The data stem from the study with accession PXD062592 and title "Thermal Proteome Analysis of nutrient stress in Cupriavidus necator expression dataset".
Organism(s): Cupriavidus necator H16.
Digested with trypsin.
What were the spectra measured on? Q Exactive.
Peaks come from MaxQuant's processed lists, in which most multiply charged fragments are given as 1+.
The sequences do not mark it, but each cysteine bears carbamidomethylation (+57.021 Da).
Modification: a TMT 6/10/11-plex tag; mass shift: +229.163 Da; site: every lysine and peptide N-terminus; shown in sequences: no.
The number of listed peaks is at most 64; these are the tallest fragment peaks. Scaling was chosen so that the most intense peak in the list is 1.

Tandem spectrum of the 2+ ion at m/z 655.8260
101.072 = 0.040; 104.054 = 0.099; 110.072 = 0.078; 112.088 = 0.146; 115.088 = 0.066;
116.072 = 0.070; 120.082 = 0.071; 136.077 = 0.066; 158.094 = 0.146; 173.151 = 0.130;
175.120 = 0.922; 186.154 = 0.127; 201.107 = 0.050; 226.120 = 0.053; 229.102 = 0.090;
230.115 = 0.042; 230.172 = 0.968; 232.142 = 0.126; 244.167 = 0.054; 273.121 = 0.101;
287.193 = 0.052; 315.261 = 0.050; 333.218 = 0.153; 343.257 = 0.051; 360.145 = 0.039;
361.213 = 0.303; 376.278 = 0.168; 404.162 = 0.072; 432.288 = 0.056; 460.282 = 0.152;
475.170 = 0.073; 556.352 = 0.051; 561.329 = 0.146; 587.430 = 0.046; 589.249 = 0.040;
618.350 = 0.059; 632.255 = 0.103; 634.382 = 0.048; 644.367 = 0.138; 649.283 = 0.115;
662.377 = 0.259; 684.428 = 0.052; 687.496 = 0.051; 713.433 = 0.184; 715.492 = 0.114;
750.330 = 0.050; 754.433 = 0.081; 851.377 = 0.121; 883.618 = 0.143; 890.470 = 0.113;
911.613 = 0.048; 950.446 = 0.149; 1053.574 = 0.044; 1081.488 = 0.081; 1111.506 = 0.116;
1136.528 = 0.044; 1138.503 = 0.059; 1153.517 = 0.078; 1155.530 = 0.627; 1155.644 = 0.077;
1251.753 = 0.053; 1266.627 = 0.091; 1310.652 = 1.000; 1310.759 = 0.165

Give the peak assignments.
104.054: immonium M | 112.088: immonium R-NH3 | 158.094: y1-NH3 | 175.120: y1 | 230.172: whole tag | 273.121: y2-NH3 | 333.218: a1 | 360.145: int(PMM) | 361.213: b1 | 404.162: y3-NH3 | 432.288: a2 | 460.282: b2 | 475.170: int(PMMD) | 561.329: b3 | 632.255: y5-NH3 | 634.382: a4 | 644.367: b4-H2O | 649.283: y5 | 662.377: b4 | 750.330: y6 | 851.377: y7 | 890.470: b6 | 950.446: y8 | 1310.652: parent

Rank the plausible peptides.
MVTTPMMDR (confidence 99%)

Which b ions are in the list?
b1, b2, b3, b4 and b6.